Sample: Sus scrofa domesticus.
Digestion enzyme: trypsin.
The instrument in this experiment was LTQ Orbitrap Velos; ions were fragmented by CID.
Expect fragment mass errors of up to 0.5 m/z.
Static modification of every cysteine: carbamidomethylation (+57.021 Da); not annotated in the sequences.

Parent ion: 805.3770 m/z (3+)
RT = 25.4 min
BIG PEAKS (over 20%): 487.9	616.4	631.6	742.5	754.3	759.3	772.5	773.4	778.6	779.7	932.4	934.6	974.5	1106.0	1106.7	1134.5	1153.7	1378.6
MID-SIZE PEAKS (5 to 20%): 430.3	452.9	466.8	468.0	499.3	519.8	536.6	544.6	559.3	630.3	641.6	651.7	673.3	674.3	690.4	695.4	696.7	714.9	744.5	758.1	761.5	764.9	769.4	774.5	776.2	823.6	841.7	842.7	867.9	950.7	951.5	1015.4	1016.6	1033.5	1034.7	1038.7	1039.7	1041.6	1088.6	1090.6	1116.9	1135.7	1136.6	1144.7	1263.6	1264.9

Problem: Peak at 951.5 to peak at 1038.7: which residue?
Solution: The residue mass of serine (S) is 87.0, which matches the gap of 87.2.

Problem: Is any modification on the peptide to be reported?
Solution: Yes, modified as follows: oxidation on M17.

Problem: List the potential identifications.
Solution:
1. CLRGEGVCTTQNSQQCM[+15.9949]LKK	90%

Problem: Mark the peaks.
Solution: 695.4 is y5, 823.6 is y6, 951.5 is y7, 1038.7 is y8, 519.8 is y8(2+), 430.3 is b3, 616.4 is b5, 673.3 is b6, 772.5 is b7, 932.4 is b8, 466.8 is b8(2+), 1033.5 is b9, 744.5 is a7, 1134.5 is b10 or b19(2+), 1034.7 is b9 isotope, 1039.7 is y8 isotope